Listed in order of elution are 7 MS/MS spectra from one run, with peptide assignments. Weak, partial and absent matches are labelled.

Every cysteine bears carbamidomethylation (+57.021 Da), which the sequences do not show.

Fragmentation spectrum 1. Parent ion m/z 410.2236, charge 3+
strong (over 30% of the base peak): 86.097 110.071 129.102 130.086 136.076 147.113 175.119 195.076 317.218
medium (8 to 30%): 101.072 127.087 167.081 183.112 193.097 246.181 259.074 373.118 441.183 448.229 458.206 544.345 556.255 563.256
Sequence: unknown
Precursor neutral mass: 1227.649 Da

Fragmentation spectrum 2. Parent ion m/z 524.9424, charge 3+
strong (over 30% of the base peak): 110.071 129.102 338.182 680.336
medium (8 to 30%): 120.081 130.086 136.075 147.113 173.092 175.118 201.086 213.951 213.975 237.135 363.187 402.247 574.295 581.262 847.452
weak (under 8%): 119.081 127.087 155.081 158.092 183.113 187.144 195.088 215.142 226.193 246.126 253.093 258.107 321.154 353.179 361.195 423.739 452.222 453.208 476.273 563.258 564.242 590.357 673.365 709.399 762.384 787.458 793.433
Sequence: AKHDVQTIVQDYR
Estimated probability: 0.98
PTMs: none
Calculated monoisotopic mass: 1571.8056 Da
Intensity explained: 47%
Bond coverage: 6 of 12
Organism: Dreissena polymorpha
Precursor neutral mass: 1571.805 Da
Peak labels: [(110.071, "imm. H"), (136.075, "imm. Y"), (158.092, "y1-17"), (175.118, "y1"), (183.113, "b2-17"), (253.093, "int(HD)"), (321.154, "y2-17"), (338.182, "y2"), (452.222, "b4"), (453.208, "y3"), (563.258, "y4-18"), (564.242, "y4-17"), (581.262, "y4"), (680.336, "y5"), (762.384, "b7-18")]

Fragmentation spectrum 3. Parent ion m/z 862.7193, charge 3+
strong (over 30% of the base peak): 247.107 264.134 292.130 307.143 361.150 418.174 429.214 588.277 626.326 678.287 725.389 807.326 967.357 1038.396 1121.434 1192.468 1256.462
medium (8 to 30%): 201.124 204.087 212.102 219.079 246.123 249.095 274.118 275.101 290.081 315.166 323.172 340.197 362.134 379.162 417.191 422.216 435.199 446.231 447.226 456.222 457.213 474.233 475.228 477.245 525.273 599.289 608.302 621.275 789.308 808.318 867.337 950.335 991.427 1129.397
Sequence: QYSINPNKANTVAM[+15.9949]ACEGGEQCK
Estimated probability: 0.90
PTMs: oxidation on M14
Calculated monoisotopic mass: 2585.1309 Da
Intensity explained: 77%
Bond coverage: 10 of 22
Organism: Dreissena polymorpha
Precursor neutral mass: 2585.136 Da
Peak labels: [(201.124, "int(SI)"), (212.102, "int(NP)"), (219.079, "int(AM[+15.9949])"), (264.134, "a2"), (274.118, "b2-18"), (275.101, "b2-17"), (290.081, "int(CE)"), (292.130, "b2"), (307.143, "y2"), (315.166, "int(SIN)"), (340.197, "int(PNK)"), (361.150, "b3-18"), (362.134, "b3-17"), (379.162, "b3"), (417.191, "y3-18"), (418.174, "y3-17"), (435.199, "y3"), (474.233, "b4-18"), (475.228, "b4-17"), (525.273, "int(PNKAN)"), (588.277, "b5-18"), (621.275, "y5"), (626.326, "int(PNKANT)"), (678.287, "y6"), (789.308, "y7-18"), (807.326, "y7"), (950.335, "y8-17"), (967.357, "y8"), (1038.396, "y9"), (1121.434, "y10-64"), (1192.468, "y11-64"), (1256.462, "y11")]

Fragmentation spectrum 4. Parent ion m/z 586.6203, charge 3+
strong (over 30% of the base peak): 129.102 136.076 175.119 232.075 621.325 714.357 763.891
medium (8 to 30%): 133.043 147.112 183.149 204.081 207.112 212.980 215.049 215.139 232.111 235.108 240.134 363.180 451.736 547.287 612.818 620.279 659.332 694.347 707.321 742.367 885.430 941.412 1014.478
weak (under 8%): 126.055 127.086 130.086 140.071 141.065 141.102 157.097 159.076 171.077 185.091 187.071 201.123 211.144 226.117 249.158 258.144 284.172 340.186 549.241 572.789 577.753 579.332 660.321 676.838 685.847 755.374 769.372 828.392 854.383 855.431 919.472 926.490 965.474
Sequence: ACVGEPIESRPCLNR
Estimated probability: 0.99
PTMs: only the fixed ones
Calculated monoisotopic mass: 1756.8349 Da
Intensity explained: 60%
Bond coverage: 7 of 14
Organism: Dreissena polymorpha
Precursor neutral mass: 1756.839 Da
Peak labels: [(129.102, "int(VG-28)"), (133.043, "imm. C(cam)"), (157.097, "int(VG)"), (159.076, "int(GE-28)"), (175.119, "y1"), (183.149, "int(PI-28)"), (187.071, "int(GE)"), (204.081, "a2"), (211.144, "int(PI)"), (232.075, "b2"), (340.186, "int(EPI)"), (451.736, "y7^2+"), (621.325, "y10^2+"), (659.332, "y5"), (676.838, "y11-18^2+"), (685.847, "y11^2+"), (714.357, "y12^2+"), (755.374, "y13-17^2+"), (763.891, "y13^2+"), (885.430, "y7-17"), (1014.478, "y8-17")]

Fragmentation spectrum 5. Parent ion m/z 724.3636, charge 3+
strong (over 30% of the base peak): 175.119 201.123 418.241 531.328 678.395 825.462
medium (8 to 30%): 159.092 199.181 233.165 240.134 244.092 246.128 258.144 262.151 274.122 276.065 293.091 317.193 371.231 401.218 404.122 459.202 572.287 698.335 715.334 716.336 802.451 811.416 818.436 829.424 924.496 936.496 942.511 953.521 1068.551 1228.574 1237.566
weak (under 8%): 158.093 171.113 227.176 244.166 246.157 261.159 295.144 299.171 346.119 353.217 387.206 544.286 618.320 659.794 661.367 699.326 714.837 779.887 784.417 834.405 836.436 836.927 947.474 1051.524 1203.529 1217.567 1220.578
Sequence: unknown
Precursor neutral mass: 2170.069 Da

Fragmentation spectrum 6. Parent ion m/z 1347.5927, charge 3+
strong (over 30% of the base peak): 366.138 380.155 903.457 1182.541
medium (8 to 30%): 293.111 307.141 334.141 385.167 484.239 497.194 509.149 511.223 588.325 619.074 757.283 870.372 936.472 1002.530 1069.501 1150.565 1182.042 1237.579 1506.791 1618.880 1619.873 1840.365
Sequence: unassigned
Precursor neutral mass: 4039.756 Da

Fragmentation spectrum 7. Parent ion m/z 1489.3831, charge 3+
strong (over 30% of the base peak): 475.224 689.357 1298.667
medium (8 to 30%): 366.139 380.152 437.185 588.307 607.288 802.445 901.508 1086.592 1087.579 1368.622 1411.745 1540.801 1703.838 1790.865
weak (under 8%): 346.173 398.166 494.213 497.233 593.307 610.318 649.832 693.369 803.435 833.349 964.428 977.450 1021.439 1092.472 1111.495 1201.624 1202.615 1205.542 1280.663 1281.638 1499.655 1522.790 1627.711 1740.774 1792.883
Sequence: no reliable match
Precursor neutral mass: 4465.127 Da

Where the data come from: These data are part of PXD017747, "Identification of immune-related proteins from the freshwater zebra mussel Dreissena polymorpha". Source species: Dreissena polymorpha. The protease used was trypsin. Mass spectrometer: Q Exactive HF.